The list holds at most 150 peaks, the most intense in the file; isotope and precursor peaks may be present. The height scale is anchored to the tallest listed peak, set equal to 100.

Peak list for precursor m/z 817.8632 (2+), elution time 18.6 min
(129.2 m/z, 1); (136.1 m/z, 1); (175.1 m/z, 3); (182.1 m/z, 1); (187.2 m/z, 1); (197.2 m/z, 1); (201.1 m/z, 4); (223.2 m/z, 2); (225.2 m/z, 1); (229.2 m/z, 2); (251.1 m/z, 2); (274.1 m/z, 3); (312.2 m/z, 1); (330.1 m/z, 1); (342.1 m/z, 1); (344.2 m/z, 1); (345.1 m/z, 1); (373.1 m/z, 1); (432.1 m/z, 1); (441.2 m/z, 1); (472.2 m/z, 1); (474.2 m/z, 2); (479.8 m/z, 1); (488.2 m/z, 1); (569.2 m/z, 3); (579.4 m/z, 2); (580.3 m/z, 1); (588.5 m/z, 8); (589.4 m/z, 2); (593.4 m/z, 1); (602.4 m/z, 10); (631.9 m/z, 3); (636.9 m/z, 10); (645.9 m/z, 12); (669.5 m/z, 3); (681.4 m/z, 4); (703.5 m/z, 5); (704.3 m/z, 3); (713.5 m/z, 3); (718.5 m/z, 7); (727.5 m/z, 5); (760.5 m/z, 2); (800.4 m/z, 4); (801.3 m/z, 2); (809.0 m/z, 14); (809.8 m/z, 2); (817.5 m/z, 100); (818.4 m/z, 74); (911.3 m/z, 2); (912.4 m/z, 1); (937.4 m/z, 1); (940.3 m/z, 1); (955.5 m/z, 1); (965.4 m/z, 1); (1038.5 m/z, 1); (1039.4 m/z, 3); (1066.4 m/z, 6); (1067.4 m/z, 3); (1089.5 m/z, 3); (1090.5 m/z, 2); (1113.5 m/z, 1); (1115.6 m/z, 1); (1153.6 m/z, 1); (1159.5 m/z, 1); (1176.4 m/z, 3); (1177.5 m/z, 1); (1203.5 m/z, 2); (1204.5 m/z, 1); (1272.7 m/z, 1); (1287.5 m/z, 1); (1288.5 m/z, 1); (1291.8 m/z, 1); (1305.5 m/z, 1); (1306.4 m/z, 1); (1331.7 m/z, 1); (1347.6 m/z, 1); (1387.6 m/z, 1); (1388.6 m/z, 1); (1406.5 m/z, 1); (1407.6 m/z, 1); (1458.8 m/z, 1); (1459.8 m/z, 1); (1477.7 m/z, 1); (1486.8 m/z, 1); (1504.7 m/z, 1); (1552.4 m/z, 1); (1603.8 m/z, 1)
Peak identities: y1 (182.1) | y2 (345.1) | y3 (432.1) | y4 (569.2) | y7 (911.3) | y8 (1039.4) | y9 (1176.4) | y9^2+ (588.5) | y10 (1305.5) | y11 (1406.5) | y12^2+ (760.5) | b2 (229.2) | b3 (330.1) | b8 (937.4) | b9 (1066.4) | b10 (1203.5) | b10^2+ (602.4) | b11^2+ (645.9) | b12^2+ (727.5) | y9-17 (1159.5) | y10-18 (1287.5) | y11-18 (1388.6) | b3-18 (312.2) | b4-18 (441.2) | b11-18 (1272.7) | a2 (201.1) | a9 (1038.5) | p-18^2+ (809.0) | imm Y (136.1) | y7 13C (912.4) | b9 13C (1067.4) | y9 13C (1177.5) | b10 13C (1204.5) | y10 13C (1306.4) | y11 13C (1407.6)
Peptide: DLTEHQRGEHSYY
P(correct): 99%
Competing matches: -
Modified residues: none | Molecular formula: C70H99N21O25 | Theoretical neutral mass: 1633.7121 Da | Error: -0.2 ppm | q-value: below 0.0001 | Precursor neutral mass: 1633.712 Da

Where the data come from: The peptides come from proteins digested with trypsin. Mass spectrometer Orbitrap Fusion, fragmentation HCD. Expect fragment mass errors of up to 0.5 m/z.